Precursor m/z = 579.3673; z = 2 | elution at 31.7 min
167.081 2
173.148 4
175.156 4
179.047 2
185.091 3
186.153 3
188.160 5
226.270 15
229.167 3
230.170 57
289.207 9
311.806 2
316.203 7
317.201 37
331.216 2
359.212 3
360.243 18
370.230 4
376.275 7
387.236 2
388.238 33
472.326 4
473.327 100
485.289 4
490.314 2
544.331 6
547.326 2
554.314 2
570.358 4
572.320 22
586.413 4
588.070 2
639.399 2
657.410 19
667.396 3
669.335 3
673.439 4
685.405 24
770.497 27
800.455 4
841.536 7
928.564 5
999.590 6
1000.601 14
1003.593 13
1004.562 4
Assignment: [+229.1629]-SAPSIPK[+229.1629]
Certainty: 0.50
Close rivals: [+229.1629]-SAPSLPK[+229.1629] (prob. 0.50)
The sequence fits with Ile and with Leu.
Neutral mass: 1156.720 Da
Labelled peaks (first sequence): y1 376.275, y2 473.327, y3 586.413, y4 673.439, y5 770.497, y6 841.536, b1 317.201, b2 388.238, b3 485.289, b4 572.320, b5 685.405, b2-H2O 370.230, b4-H2O 554.314, b5-H2O 667.396, a1 289.207, a2 360.243, a4 544.331, a5 657.410, prec-H2O²⁺ 570.358, int PS-H2O 167.081, int PS 185.091, tag ion 230.170

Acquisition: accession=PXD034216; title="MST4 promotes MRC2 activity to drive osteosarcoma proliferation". The sample derives from Homo sapiens. Recorded for this sample: strain: SaOS-2; material: osteosarcoma cells; tmt mix: MST4 overexpression and empty vector control, three replicates each. The protease here was trypsin. For these measurements the instrument was Orbitrap Fusion and fragmentation was done by HCD.